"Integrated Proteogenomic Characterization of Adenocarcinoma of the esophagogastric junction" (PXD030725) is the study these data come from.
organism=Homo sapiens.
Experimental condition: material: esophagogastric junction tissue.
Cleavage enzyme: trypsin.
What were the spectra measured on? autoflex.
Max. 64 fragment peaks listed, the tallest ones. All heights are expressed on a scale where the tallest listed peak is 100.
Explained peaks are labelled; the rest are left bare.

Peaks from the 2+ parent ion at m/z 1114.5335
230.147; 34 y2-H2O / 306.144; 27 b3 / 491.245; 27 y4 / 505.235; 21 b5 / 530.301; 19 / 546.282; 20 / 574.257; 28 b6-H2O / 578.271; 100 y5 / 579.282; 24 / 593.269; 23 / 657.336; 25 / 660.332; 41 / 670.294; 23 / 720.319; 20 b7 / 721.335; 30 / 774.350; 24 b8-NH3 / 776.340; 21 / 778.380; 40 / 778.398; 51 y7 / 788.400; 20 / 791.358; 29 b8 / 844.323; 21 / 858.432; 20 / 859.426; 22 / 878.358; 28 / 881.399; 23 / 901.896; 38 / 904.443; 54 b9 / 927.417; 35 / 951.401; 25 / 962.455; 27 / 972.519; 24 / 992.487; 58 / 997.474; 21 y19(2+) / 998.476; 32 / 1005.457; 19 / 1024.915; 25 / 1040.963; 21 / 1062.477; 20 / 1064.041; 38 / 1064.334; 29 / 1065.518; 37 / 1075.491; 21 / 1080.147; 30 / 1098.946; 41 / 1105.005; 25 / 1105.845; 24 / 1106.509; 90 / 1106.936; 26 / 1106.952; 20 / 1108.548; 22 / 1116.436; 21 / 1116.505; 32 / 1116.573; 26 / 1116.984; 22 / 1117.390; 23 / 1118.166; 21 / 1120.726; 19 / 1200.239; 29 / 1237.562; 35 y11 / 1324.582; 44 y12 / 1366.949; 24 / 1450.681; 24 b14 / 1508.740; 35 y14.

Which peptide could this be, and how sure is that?
YAAQASQALSGC[Carbamidomethyl]EISISNETK 0.99

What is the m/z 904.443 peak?
Identity of m/z 904.443: b9 - the first 9 residues (YAAQASQAL), charge 1+.

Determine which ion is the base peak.
That's y5 at m/z 578.271, in other words the last 5 residues (SNETK), charge 1+.

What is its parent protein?
Dolichyl-diphosphooligosaccharide--protein glycosyltransferase subunit 2 (RPN2, P04844), residues 89 to 109.